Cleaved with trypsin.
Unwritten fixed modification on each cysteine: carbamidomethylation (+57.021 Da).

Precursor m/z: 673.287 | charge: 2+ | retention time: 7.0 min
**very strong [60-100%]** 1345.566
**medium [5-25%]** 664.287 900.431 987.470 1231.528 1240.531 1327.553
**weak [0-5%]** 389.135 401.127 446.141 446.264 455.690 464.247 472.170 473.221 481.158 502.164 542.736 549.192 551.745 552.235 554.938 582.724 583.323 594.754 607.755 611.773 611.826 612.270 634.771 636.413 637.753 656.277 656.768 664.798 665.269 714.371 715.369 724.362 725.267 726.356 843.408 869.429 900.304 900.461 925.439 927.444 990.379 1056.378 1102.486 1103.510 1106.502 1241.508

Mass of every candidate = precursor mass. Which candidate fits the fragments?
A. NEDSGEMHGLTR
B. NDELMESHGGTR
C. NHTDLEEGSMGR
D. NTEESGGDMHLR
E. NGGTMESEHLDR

Answer: A
Matched b and y ion counts: 10 for A, 2 for B, 1 for C, 1 for D and 1 for E.

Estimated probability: 0.99
What each peak is:
mz,ion
1345.566,precursor
987.470,y9
664.287,precursor-H2O++
900.431,y8
1231.528,y11
446.264,y4
446.141,b4
583.323,y5
843.408,y7
551.745,y10++
1102.486,y10
900.304,b8
607.755,y11-NH3++
714.371,y6
542.736,y10-H2O++